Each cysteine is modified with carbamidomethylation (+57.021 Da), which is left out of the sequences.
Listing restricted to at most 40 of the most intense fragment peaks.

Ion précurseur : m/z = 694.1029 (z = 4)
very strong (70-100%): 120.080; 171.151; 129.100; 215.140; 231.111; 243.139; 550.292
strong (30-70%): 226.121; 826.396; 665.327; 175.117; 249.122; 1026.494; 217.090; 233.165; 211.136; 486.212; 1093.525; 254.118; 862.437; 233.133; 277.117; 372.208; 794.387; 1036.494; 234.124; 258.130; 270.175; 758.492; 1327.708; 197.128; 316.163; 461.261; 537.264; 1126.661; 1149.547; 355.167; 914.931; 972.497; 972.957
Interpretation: VVIEFNKDQLEEFREAFELFDR - fairly high
Modifications: none
Calculated monoisotopic mass: 2772.3759 Da
Share of listed intensity explained: 37%
Neutral mass: 2772.382 Da
Matched peaks: y1 +R = 175.117; y4 +LFD = 550.292; y6 +FE = 826.396; y8 +EA = 1026.494; y10^2+ +FR = 665.327; y12^2+ +EE = 794.387; y14^2+ +QL = 914.931; y16^2+ +KD = 1036.494; y17^2+ +N = 1093.525; a2 = 171.151; internal DQLE = 486.212; internal FELF = 537.264; F immonium = 120.080

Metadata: Species of origin: Mus musculus. Sample conditions: material: testis; genotype: pAcr-EGFP transgenic; extract: anti-GFP immunoprecipitation. Digested with trypsin. The data come from TripleTOF 5600.